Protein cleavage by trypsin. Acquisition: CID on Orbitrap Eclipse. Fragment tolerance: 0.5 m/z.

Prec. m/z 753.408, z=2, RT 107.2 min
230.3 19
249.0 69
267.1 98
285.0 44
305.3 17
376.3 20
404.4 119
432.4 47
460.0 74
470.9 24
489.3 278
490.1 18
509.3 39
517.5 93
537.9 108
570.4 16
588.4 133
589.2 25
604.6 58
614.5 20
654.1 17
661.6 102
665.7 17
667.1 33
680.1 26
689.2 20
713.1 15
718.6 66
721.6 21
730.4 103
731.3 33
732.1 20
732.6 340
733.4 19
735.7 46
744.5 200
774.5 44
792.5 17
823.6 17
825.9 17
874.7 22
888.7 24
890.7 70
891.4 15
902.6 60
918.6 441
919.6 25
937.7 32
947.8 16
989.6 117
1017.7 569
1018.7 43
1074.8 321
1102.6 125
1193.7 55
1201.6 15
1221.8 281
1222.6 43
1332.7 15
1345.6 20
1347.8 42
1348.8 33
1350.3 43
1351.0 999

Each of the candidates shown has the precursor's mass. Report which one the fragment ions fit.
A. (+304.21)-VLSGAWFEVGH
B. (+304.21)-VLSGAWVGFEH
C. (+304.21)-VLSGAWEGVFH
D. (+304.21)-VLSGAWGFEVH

Answer: B
Looking at matched b and y ions, we get 12 for A, 18 for B, 12 for C and 12 for D.

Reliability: 99%
Fragment ions: b1 (404.4), y3 (432.4), y4 (489.3), b2 (517.5), y5-H2O (570.4), y5 (588.4), b3 (604.6), b4 (661.6), b5 (732.6), b5 13C (733.4), prec-H2O++ (744.5), y6 (774.5), a6 (890.7), y8 (902.6), b6 (918.6), b6 13C (919.6), y9 (989.6), b7 (1017.7), b7 13C (1018.7), b8 (1074.8), y10 (1102.6), b9 (1221.8), b9 13C (1222.6), b10 (1351.0)